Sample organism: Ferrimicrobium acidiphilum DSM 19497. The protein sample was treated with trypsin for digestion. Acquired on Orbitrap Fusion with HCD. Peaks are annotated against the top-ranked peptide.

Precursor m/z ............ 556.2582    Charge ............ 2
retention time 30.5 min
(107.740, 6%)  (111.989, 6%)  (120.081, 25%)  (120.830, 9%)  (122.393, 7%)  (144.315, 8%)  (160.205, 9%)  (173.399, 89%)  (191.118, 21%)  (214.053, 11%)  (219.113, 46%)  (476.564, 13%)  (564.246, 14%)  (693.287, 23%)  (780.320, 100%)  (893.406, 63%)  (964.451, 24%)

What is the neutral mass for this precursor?
It comes to 1110.502 Da, via (m/z − 1.00728) × 2.

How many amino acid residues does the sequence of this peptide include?
9 residues in total.

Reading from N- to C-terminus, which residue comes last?
R, that is, arginine.

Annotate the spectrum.
120.081: imm(F)
191.118: a2
219.113: b2
564.246: y4
693.287: y5
780.320: y6
893.406: y7
964.451: y8

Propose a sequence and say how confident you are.
FALSEMEER 0.99

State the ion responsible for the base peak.
m/z 780.320 is labelled y6, which refers to the last 6 residues (SEMEER), charge 1+.

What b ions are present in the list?
b2.